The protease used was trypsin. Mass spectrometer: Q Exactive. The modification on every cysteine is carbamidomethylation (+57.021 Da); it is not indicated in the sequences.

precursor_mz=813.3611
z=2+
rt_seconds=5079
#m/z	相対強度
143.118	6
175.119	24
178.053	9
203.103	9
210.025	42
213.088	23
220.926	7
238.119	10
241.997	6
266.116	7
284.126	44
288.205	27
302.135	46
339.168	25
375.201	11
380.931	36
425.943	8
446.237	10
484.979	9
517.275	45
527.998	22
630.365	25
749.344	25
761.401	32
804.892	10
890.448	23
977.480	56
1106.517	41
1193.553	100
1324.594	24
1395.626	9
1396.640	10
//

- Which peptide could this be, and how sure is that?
  ETAMSESEMIAAAER
Match confidence: secure, 99%
Lower-ranked matches: none in contention

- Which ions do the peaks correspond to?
  175.119 y1; 203.103 a2; 213.088 b2-H2O; 284.126 b3-H2O; 302.135 b3; 375.201 y3; 446.237 y4; 517.275 y5; 630.365 y6; 761.401 y7; 890.448 y8; 977.480 y9; 1106.517 y10; 1193.553 y11; 1324.594 y12; 1395.626 y13; 1396.640 y13 iso1

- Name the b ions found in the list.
  b3.